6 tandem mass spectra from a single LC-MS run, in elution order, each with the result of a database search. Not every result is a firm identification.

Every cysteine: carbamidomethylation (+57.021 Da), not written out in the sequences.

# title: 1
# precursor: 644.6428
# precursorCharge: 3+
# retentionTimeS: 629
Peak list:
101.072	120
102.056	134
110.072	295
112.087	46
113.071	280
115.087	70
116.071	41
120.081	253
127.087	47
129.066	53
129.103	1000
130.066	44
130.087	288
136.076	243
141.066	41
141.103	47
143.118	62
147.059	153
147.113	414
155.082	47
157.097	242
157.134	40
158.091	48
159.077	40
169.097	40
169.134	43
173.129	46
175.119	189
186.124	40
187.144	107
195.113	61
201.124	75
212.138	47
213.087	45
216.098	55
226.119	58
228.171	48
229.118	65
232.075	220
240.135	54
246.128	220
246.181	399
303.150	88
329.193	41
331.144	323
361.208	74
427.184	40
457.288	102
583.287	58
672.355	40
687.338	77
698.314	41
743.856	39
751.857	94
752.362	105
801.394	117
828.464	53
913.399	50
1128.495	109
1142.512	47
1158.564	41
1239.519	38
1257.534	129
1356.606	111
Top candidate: [Carbamyl]-VGMVETNSQDRPVDDVK
Estimated confidence: firm
Molecular formula: C78H130N24O31S | Monoisotopic mass: 1930.9055 Da | Share of listed intensity explained: 47% | Bond coverage: 9 of 16 | Precursor neutral mass: 1930.907 Da
Peak annotations: 147.113 y_1 +K, 246.181 y_2 +V, 361.208 y_3 +D, 672.355 y_6 +PVD, 828.464 y_7 +R, 1158.564 y_10 +SQD, 687.338 y_12²⁺ +TN, 751.857 y_13²⁺ +E, 801.394 y_14²⁺ +V, 331.144 b_3 +[Carbamyl]-VGM, 129.103 y_1-H2O, 130.087 y_1-NH3, 228.171 y_2-H2O, 115.087 a_1, 303.150 a_3, 427.184 internal PVDD, 101.072 Q immonium, 102.056 E immonium, 112.087 R-NH3 immonium, 752.362 y_13²⁺ 13C

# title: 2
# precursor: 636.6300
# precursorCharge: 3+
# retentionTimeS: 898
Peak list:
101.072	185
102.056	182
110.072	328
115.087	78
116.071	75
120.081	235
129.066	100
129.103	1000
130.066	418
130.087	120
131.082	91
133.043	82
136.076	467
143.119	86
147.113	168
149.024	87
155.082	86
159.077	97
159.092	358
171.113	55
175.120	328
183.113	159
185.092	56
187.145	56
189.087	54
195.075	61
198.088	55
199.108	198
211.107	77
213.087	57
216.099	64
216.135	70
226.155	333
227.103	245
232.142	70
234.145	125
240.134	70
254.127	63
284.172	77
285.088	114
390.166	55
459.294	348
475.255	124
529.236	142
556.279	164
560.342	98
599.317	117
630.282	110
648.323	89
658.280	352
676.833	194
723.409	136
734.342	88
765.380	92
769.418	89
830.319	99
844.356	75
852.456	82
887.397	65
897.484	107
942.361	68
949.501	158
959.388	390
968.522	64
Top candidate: NREEEWDPEYTPKSK
Estimated confidence: firm
Molecular formula: C83H122N22O30 | Monoisotopic mass: 1906.8697 Da | Share of listed intensity explained: 47% | Bond coverage: 10 of 14 | Precursor neutral mass: 1906.868 Da
Peak annotations: 147.113 y_1 +K, 234.145 y_2 +S, 459.294 y_4 +PK, 560.342 y_5 +T, 723.409 y_6 +Y, 852.456 y_7 +E, 949.501 y_8 +P, 475.255 y_8²⁺, 529.236 b_4, 658.280 b_5 +E, 844.356 b_6 +W, 959.388 b_7 +D, 129.103 y_1-H2O, 130.087 y_1-NH3, 216.135 y_2-H2O, 254.127 b_2-NH3, 942.361 b_7-NH3, 630.282 a_5, 390.166 internal PEY, 102.056 E immonium, 136.076 Y immonium, 159.092 W immonium

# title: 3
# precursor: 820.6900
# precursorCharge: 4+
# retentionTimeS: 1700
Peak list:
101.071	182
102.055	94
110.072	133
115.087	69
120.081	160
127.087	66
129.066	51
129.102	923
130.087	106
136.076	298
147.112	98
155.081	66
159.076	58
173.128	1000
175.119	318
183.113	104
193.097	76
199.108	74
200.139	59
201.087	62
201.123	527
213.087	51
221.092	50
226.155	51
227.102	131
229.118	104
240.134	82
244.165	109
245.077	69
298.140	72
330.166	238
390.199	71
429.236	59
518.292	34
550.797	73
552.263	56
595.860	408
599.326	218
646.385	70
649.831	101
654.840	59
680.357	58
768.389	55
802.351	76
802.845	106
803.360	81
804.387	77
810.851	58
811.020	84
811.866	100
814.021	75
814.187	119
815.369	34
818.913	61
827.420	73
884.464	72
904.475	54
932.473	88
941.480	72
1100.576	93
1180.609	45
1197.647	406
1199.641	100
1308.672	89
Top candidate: TVEVAEGEAVRTPQSVTAKQPPEIDKKNEK picked at isotope +1
Estimated confidence: good
Molecular formula: C140H236N40O50 | Monoisotopic mass: 3277.7154 Da | Share of listed intensity explained: 59% | Bond coverage: 11 of 29 | Precursor neutral mass: 3278.731 Da (M+1 peak)
Peak annotations: 147.112 y_1 +K, 390.199 y_3 +NE, 518.292 y_4 +K, 646.385 y_5 +K, 550.797 y_9²⁺, 1197.647 y_10 +P, 599.326 y_10²⁺, 201.123 b_2 +TV, 330.166 b_3 +E, 429.236 b_4 +V, 815.369 b_8, 827.420 b_16²⁺, 129.102 y_1-H2O, 130.087 y_1-NH3, 1180.609 y_10-NH3, 1308.672 y_11-NH3, 654.840 y_11-NH3²⁺, 183.113 b_2-H2O, 818.913 b_16-NH3²⁺, 173.128 a_2, 199.108 internal TP, 200.139 internal AK, 201.087 internal AE, 227.102 internal PE, 229.118 internal VE, 552.263 internal PPEID, 680.357 internal PPEIDK, 101.071 Q immonium, 102.055 E immonium

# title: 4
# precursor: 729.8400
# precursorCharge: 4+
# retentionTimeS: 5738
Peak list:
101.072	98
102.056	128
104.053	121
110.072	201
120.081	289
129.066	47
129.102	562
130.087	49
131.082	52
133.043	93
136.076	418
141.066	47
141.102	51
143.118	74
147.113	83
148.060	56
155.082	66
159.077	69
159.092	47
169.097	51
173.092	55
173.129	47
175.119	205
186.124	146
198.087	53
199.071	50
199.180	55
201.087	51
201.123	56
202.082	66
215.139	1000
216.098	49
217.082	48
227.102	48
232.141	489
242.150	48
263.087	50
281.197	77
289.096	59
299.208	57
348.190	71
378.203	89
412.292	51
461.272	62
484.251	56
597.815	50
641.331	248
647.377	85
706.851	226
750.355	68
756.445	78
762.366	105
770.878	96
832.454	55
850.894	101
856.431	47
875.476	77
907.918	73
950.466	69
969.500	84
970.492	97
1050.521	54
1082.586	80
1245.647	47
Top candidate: GKLIEAEDNMNCQMSNITVTYRDGR picked at isotope +1
Estimated confidence: fair
Could also be: GKLIEAEDN[Deamidated]MNCQMSNITVTYRDGR, speculative; GKLIEAEDNMN[Deamidated]CQMSNITVTYRDGR, speculative
Precursor neutral mass: 2915.331 Da (M+1 peak)
Peak annotations, taking the likeliest candidate: 175.119 y_1 +R, 232.141 y_2 +G, 484.251 y_8²⁺, 597.815 y_10²⁺ +NI, 641.331 y_11²⁺ +S, 706.851 y_12²⁺ +M, 770.878 y_13²⁺ +Q, 850.894 y_14²⁺ +C, 907.918 y_15²⁺ +N, 186.124 b_2 +GK, 299.208 b_3 +L, 412.292 b_4 +I, 970.492 b_9, 750.355 y_6-NH3, 950.466 y_8-NH3, 762.366 y_13-NH3²⁺, 169.097 b_2-NH3, 281.197 b_3-H2O, 141.102 b_3-H2O²⁺, 101.072 Q immonium, 102.056 E immonium, 104.053 M immonium, 133.043 C(cam) immonium, 136.076 Y immonium

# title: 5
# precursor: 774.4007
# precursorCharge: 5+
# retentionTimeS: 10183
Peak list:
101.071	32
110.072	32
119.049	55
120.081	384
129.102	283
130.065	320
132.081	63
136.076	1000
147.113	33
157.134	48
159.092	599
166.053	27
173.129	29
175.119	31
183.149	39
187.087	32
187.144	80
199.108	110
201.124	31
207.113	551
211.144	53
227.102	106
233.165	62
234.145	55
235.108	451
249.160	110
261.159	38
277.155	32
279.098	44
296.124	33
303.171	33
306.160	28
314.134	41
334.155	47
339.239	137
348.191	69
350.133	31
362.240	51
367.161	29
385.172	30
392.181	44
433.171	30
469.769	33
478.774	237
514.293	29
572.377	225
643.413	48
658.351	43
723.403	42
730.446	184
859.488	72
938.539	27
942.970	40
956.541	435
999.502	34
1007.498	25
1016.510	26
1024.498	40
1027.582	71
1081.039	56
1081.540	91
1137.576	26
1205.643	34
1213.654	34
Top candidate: YALYDATYETKESKKEDLVFIFWAPESAPLKSK
Estimated confidence: good
Molecular formula: C182H271N39O54 | Monoisotopic mass: 3866.9659 Da | Share of listed intensity explained: 81% | Bond coverage: 12 of 32 | Precursor neutral mass: 3866.967 Da
Peak annotations: 147.113 y_1 +K, 234.145 y_2 +S, 362.240 y_3 +K, 572.377 y_5 +PL, 643.413 y_6 +A, 730.446 y_7 +S, 859.488 y_8 +E, 956.541 y_9 +P, 478.774 y_9²⁺, 1027.582 y_10 +A, 514.293 y_10²⁺, 1213.654 y_11 +W, 235.108 b_2 +YA, 348.191 b_3 +L, 129.102 y_1-H2O, 469.769 y_9-H2O²⁺, 207.113 a_2, 183.149 internal PL-CO, 199.108 internal PE-CO, 211.144 internal PL, 227.102 internal PE, 233.165 internal FI-CO, 249.160 internal LY-CO, 261.159 internal FI, 277.155 internal LY, 279.098 internal YD, 296.124 internal PES-H2O, 306.160 internal FW-CO, 314.134 internal PES, 334.155 internal FW, 339.239 internal PLK, 350.133 internal YDA, 385.172 internal APES, 392.181 internal LYD, 120.081 F immonium, 136.076 Y immonium, 159.092 W immonium

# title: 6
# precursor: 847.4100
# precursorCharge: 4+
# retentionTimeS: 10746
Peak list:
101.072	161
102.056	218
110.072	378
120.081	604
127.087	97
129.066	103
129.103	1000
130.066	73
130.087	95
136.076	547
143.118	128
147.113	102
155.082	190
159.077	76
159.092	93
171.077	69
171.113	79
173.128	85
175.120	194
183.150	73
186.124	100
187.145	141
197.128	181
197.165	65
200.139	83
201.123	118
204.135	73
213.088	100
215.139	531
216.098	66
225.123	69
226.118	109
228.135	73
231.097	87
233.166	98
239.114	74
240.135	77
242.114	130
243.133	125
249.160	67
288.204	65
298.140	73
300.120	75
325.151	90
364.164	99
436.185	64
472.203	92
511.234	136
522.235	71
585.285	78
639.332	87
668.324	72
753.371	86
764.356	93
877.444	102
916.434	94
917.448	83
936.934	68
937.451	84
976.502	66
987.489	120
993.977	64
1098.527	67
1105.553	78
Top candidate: ELPGSTELTGSTN[Deamidated]LITHYNLEQAYNKFCGK
Estimated confidence: tentative
Could also be: ELPGSTELTGSTNLITHYN[Deamidated]LEQAYNKFCGK, speculative; ELPGSTELTGSTNLITHYNLEQ[Deamidated]AYNKFCGK, speculative
The doubt is over which residue is modified.
Precursor neutral mass: 3385.611 Da
Peak annotations, taking the likeliest candidate: 147.113 y_1 +K, 204.135 y_2 +G, 364.164 y_3 +C, 511.234 y_4 +F, 639.332 y_5 +K, 753.371 y_6 +N, 916.434 y_7 +Y, 987.489 y_8 +A, 936.934 y_15²⁺, 243.133 b_2 +EL, 585.285 b_6, 129.103 y_1-H2O, 130.087 y_1-NH3, 186.124 y_2-H2O, 1098.527 y_18-H2O²⁺, 225.123 b_2-H2O, 102.056 a_1, 215.139 a_2, 127.087 internal PG-CO, 155.082 internal PG, 159.077 internal TG, 200.139 internal NL-CO, 213.088 internal TE-H2O, 228.135 internal NL, 231.097 internal TE, 239.114 internal TH, 242.114 internal PGS, 472.203 internal PGSTE, 101.072 Q immonium, 110.072 H immonium, 120.081 F immonium, 136.076 Y immonium

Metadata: The sample analysed here came from Homo sapiens. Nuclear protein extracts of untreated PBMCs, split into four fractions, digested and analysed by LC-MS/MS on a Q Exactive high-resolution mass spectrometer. Sample conditions: material: peripheral blood mononuclear cells; treatment: untreated control; extract: nuclear proteins; method: Q Exactive LC-MS/MS. Enzyme: trypsin. Fragmented using HCD.